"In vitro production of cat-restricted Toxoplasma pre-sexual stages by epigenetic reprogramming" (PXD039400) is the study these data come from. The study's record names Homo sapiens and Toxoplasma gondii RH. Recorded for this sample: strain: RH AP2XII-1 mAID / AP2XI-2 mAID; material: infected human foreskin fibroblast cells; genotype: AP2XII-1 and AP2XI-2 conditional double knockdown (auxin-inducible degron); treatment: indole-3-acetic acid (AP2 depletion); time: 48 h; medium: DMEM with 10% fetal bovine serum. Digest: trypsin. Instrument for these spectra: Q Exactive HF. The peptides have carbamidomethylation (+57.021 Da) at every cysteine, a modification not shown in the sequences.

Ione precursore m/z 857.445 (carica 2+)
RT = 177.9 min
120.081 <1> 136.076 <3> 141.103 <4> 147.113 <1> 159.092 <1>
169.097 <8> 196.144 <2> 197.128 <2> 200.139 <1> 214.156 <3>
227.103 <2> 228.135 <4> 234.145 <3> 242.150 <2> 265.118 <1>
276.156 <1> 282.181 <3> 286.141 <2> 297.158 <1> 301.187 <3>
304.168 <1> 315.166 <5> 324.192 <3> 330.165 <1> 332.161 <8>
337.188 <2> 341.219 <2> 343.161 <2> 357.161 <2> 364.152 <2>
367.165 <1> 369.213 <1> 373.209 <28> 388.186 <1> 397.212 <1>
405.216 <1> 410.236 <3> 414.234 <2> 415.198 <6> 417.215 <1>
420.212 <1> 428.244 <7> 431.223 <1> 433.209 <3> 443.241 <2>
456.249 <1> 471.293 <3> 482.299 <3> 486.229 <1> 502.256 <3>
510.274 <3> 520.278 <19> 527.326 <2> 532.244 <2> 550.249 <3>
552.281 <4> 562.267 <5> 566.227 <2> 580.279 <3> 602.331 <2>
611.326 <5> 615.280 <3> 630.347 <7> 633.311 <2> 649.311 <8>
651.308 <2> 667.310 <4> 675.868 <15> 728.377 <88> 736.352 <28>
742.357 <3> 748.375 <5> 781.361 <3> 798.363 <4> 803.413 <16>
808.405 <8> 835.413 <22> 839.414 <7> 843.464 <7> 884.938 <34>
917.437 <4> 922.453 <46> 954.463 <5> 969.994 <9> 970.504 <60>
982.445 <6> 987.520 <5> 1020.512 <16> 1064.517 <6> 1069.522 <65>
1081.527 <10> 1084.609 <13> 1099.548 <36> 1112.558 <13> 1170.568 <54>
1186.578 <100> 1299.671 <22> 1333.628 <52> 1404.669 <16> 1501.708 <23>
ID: VLPAYTFSVSEFPEK
Probability: 0.99
Alternatives: none in contention
Modified residues: none
Formula: C82H120N16O24
Calculated monoisotopic mass: 1712.8661 Da
Intensity explained: 35%
Precursor neutral mass: 1712.875 Da
Order not fixed by the main ion series: V1-P3, S10-E11
Assignments: Imm-F (120.081), Imm-Y (136.076), y1 (147.113), y2 (276.156), internal-LPA (282.181), internal-PAY (332.161), internal-SEF (364.152), y3 (373.209), internal-PAYT (433.209), y4 (520.278), internal-PAYTF (580.279), internal-PAYTFS (667.310), y6 (736.352), y13-H2O++ (742.357), y7 (835.413), y8 (922.453), y9 (1069.522), y10 (1170.568), y11 (1333.628), y12 (1404.669)